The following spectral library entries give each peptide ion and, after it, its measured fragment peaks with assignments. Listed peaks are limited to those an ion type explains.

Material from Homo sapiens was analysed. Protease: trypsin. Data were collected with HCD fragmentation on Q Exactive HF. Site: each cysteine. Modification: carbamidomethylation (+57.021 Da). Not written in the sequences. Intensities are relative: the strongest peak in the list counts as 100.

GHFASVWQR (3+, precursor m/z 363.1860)
120.081; 100.0 [imm(F)],
158.093; 14.3 [y1-NH3],
159.092; 73.1 [imm(W)],
167.095; 9.9 [a2],
175.119; 54.2 [y1],
195.088; 46.8 [b2],
236.619; 14.8 [y3-NH3++],
286.152; 17.6 [y2-NH3],
303.177; 43.2 [y2],
324.148; 4.7 [b3-H2O],
342.156; 27.3 [b3],
413.191; 10.1 [b4],
472.226; 8.9 [y3-NH3],
489.258; 63.5 [y3],
500.225; 11.3 [b5],
588.323; 5.3 [y4]
Match probability: 99%

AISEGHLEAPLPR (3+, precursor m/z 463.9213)
157.134; 100.0 [a2],
167.093; 11.8 [internal-GH-CO],
175.119; 47.8 [y1],
185.129; 14.9 [b2],
195.088; 15.9 [internal-GH],
255.146; 14.9 [y2-NH3],
272.172; 22.9 [y2],
308.172; 8.9 [internal-GHL],
411.162; 22.6 [internal-SEGH],
466.772; 18.9 [y8++],
482.309; 31.1 [y4],
553.345; 36.8 [y5],
603.320; 13.5 [y11++],
603.821; 14.0 [y11++ M+1],
664.382; 8.3 [y6-H2O],
682.387; 54.3 [y6],
795.474; 56.2 [y7]
Match probability: 99%

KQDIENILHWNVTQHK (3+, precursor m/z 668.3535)
120.081; 15.6 [b2-H2O++],
129.102; 100.0 [y1-H2O],
130.086; 14.2 [y1-NH3],
147.113; 17.3 [y1],
159.092; 23.8 [imm(W)],
239.151; 11.9 [b2-H2O],
240.135; 12.3 [b2-NH3],
266.160; 27.8 [y2-H2O],
284.171; 36.6 [y2],
355.161; 10.2 [b3-NH3],
357.175; 17.5 [internal-QDI],
358.161; 7.3 [internal-DIE],
372.188; 7.3 [b3],
472.205; 11.3 [internal-DIEN],
485.275; 8.3 [b4],
513.278; 16.5 [y4],
516.752; 6.7 [y8-NH3++],
525.268; 13.4 [y8++],
537.257; 7.0 [internal-HWNV],
546.298; 8.9 [b9++],
546.797; 9.4 [b9++ M+1],
696.349; 16.4 [b11++],
711.328; 12.4 [b6-NH3],
726.384; 29.6 [y6],
728.363; 12.7 [b6],
796.412; 8.7 [b13++],
824.416; 10.5 [b7-NH3],
841.435; 11.5 [b7],
860.437; 9.9 [b14++],
894.444; 10.7 [y7-H2O],
895.436; 9.5 [y7-NH3],
912.466; 37.5 [y7],
954.520; 20.8 [b8],
1049.526; 33.3 [y8],
1091.574; 10.8 [b9],
1162.617; 11.3 [y9]
Match probability: 99%

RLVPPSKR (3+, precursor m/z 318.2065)
157.109; 7.6 [y1-H2O],
158.094; 4.2 [y1-NH3],
175.119; 31.8 [y1],
216.135; 4.6 [internal-SK],
233.662; 2.0 [b4++],
242.199; 14.4 [a2],
244.155; 6.3 [y4++],
270.193; 36.6 [b2],
283.674; 1.8 [y5-H2O++],
286.189; 3.3 [y2-NH3],
292.680; 13.2 [y5++],
303.215; 5.1 [y2],
341.267; 61.9 [a3],
351.253; 2.1 [b3-H2O],
369.262; 100.0 [b3],
373.219; 2.7 [y3-NH3],
390.246; 23.6 [y3],
470.276; 9.1 [y4-NH3],
487.300; 76.0 [y4],
584.351; 11.7 [y5]
Match probability: 99%

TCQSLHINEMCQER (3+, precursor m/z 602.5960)
133.042; 14.0 [imm(C(cam))],
175.119; 33.0 [y1],
234.091; 16.2 [a2],
262.085; 34.5 [b2],
320.170; 7.2 [internal-SLH-H2O],
338.181; 21.9 [internal-SLH],
376.127; 6.4 [internal-CQS],
432.218; 16.0 [y3],
592.248; 41.9 [y4],
608.762; 29.6 [y9++],
699.318; 6.2 [a6],
723.291; 44.5 [y5],
727.308; 9.0 [b6],
763.845; 21.4 [y12-H2O++],
764.337; 45.0 [y12-NH3++],
772.839; 5.8 [y12++],
773.335; 6.3 [y12++ M+1],
834.312; 6.1 [y6-H2O],
852.329; 28.6 [y6],
852.861; 9.1 [y13++],
949.340; 9.4 [y7-NH3],
966.376; 100.0 [y7],
1079.462; 59.9 [y8],
1216.517; 25.9 [y9]
Match probability: 99%